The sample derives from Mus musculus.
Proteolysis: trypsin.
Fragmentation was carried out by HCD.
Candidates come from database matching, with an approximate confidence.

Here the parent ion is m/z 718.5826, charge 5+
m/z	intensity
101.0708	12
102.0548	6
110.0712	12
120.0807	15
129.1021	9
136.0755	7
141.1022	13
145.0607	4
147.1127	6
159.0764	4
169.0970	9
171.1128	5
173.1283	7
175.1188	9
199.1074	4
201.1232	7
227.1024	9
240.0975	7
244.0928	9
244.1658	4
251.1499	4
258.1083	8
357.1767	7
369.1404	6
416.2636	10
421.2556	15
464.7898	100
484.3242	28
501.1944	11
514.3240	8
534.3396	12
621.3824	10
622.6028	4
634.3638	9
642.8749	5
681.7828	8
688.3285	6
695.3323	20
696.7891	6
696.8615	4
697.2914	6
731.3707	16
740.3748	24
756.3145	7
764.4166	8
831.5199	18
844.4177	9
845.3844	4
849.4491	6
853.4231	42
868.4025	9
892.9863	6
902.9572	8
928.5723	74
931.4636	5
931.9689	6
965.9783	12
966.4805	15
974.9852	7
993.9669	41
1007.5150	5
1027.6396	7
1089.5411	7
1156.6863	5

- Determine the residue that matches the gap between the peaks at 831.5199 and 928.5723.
  The gap is 97.0524, which matches proline (P), residue mass 97.0528.

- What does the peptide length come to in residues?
  The peptide has 34 residues.

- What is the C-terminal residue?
  That is arginine (R).

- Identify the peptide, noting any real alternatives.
  AVLHIGEEGTKEGASPEVGSLDQQEVPPLHPVIR
Chance of being right: 99%

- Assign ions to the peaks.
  [(175.1188, "y1"), (484.3242, "y4"), (621.3824, "y5"), (831.5199, "y7"), (416.2636, "y7++"), (928.5723, "y8"), (464.7898, "y8++"), (1027.6396, "y9"), (514.3240, "y9++"), (1156.6863, "y10"), (642.8749, "y11++"), (764.4166, "y13++"), (892.9863, "y16++"), (171.1128, "b2"), (421.2556, "b4"), (534.3396, "b5"), (849.4491, "b8"), (1007.5150, "b10"), (696.8615, "b14++"), (740.3748, "b15++"), (853.4231, "b17++"), (902.9572, "b18++"), (931.4636, "b19++"), (974.9852, "b20++"), (634.3638, "y11-NH3++"), (731.3707, "b15-H2O++"), (844.4177, "b17-H2O++"), (965.9783, "b20-H2O++"), (145.0607, "internal GS"), (159.0764, "internal GT"), (173.1283, "internal SL-CO"), (199.1074, "internal PE-CO"), (201.1232, "internal SL"), (227.1024, "internal PE"), (240.0975, "internal QE-H2O"), (244.0928, "internal DQ"), (251.1499, "internal LH"), (258.1083, "internal QE"), (357.1767, "internal LDQ"), (501.1944, "internal DQQE"), (101.0708, "Imm-Q"), (102.0548, "Imm-E"), (110.0712, "Imm-H"), (931.9689, "b19++ M+1"), (966.4805, "b20-H2O++ M+1")]

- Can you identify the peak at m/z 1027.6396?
  The ion y9 accounts for m/z 1027.6396: the last 9 residues (VPPLHPVIR), charge 1+.

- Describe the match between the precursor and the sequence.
  By calculation the m/z is 718.5790, which means an error of +5.1 ppm.

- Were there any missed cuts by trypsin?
  Missed cleavages: 1; C-terminal to K11.